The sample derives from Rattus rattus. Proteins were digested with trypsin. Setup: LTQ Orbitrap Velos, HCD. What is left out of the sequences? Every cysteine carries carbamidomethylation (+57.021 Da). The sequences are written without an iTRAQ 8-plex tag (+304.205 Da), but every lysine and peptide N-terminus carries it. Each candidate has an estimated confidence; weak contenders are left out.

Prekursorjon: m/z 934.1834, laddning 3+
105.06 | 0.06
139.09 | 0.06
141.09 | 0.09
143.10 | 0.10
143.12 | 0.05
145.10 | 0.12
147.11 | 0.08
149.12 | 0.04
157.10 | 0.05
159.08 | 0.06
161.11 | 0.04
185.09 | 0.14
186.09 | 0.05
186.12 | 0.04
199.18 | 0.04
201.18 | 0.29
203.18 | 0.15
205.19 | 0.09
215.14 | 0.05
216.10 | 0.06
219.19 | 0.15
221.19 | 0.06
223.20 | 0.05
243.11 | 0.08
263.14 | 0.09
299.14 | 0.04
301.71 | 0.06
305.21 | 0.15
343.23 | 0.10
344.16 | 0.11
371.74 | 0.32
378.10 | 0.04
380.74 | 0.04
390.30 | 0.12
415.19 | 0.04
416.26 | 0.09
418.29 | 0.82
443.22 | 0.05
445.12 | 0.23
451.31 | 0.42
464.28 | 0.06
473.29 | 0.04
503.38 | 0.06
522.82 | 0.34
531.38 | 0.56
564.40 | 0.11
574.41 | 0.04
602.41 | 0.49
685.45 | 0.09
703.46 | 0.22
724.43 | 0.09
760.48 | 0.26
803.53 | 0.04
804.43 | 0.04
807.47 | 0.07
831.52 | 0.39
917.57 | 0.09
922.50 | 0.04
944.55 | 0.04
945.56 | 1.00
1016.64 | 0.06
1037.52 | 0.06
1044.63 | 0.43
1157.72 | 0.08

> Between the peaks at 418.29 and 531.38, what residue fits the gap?
The two peaks differ by 113.09; this matches leucine or isoleucine (L/I), residue mass 113.08.

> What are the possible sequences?
ILATGANVILTTGGIDDM(+15.99)CLK
Match confidence: 99%
Alternative assignments: -

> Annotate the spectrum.
945.56 [b7]; 418.29 [b1]; 531.38 [b2]; 602.41 [b3]; 1044.63 [b8]; 451.31 [y1]; 831.52 [b6]; 760.48 [b5]; 703.46 [b4]; 305.21 [cleaved tag]; 390.30 [a1]; 564.40 [y2]; 344.16 [internal-TGAN]; 724.43 [y3]; 917.57 [a7]; 685.45 [b4-H2O]; 243.11 [internal-GAN]; 1157.72 [b9]; 807.47 [y4-CH4SO]; 216.10 [internal-TGG]; 1016.64 [a8]; 503.38 [a2]; 159.08 [internal-TG]; 1037.52 [y6-CH4SO]; 186.09 [internal-AN]; 215.14 [internal-LT]; 803.53 [a6]; 922.50 [y5-CH4SO]; 378.10 [internal-DDM(+15.99)]

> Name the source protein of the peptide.
T-complex protein 1 subunit alpha (Tcp1, P28480, Rattus norvegicus), residues 278 to 298.